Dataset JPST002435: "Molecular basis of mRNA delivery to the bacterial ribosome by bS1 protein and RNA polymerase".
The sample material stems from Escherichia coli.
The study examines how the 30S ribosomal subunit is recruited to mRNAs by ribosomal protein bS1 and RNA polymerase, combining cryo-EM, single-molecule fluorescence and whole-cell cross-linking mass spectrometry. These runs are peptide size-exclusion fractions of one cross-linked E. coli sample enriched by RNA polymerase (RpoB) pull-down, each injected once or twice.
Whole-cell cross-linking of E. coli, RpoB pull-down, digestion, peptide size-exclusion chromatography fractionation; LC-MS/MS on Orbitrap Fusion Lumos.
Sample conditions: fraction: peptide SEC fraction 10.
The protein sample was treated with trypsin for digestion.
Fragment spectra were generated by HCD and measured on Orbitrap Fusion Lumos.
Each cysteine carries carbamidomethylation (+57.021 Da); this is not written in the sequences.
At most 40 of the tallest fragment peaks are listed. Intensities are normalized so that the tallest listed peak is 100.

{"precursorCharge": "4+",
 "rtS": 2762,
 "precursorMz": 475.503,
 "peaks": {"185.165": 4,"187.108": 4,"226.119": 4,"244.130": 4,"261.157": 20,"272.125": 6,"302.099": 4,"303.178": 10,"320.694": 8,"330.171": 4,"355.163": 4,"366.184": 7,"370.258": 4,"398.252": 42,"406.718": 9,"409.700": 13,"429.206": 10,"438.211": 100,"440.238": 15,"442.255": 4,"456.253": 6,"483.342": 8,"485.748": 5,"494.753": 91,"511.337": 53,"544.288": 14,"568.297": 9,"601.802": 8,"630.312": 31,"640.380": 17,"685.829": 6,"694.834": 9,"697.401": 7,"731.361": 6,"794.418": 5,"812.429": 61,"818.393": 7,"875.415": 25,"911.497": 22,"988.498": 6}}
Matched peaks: GDV internal at 272.125 | EGD internal at 302.099 | y3 at 303.178 | b6^2 at 320.694 | y9^3 at 330.171 | y6^2 at 366.184 | a4 at 370.258 | b4 at 398.252 | b8^2 at 406.718 | y7^2 at 409.700 | y8-H2O^2 at 429.206 | y8^2 at 438.211 | y4 at 440.238 | b9^2 at 456.253 | a5 at 483.342 | y9-H2O^2 at 485.748 | y9^2 at 494.753 | b5 at 511.337 | y10^2 at 544.288 | y5 at 568.297 | y11^2 at 601.802 | y12^2 at 630.312 | b6 at 640.380 | y13-H2O^2 at 685.829 | y13^2 at 694.834 | b7 at 697.401 | y6 at 731.361 | b8-H2O at 794.418 | b8 at 812.429 | y7 at 818.393 | y8 at 875.415 | b9 at 911.497 | y9 at 988.498
Ranking:
1. RVAALEGDVLGSYQHGAR | secure
Calculated monoisotopic mass: 1897.9759 Da
Neutral mass: 1897.983 Da
Order not fixed by the main ion series: R1-A4, G16-R18